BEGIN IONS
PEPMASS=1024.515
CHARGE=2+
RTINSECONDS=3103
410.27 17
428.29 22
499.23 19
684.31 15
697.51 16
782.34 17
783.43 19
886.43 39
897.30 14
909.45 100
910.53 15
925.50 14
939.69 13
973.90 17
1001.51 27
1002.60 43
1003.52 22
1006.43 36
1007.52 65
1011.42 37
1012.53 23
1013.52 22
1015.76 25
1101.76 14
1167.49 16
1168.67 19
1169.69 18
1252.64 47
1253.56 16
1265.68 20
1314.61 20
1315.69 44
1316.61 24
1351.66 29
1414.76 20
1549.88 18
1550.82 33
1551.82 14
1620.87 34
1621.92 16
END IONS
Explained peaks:
428.29: y4
499.23: y5 +A
684.31: y7 +GQ
886.43: y9 +MA
1001.51: y10 +D
1252.64: y12 +NH
1351.66: y13 +V
1550.82: y15 +AQ
925.50: y18^2+ +SVI
973.90: y19^2+ +P
697.51: b7
910.53: b9 +VN
1549.88: b15
1620.87: b16 +A
410.27: y4-H2O
1265.68: a12
1015.76: parent-H2O^2+
1253.56: y12 iso1
1551.82: y15 iso1
1621.92: b16 iso1
Ranking: {"TPSVIAQVNHDMAGQAPSPK": "99%"}
Intensity explained: 44%; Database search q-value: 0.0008; Protein: Transcription termination/antitermination protein NusG (nusG, U1EU03); Protein positions: 228-247; Taxon: Cutibacterium granulosum; Order not fixed by the main ion series: S3-I5, A6-Q7, M12-A13, G14-Q15, P17-K20

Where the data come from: organism=Cutibacterium granulosum DSM 20700. Digestion protease: trypsin. Data were collected with CID fragmentation on Orbitrap Fusion Lumos. Expect fragment mass errors of up to 0.5 m/z.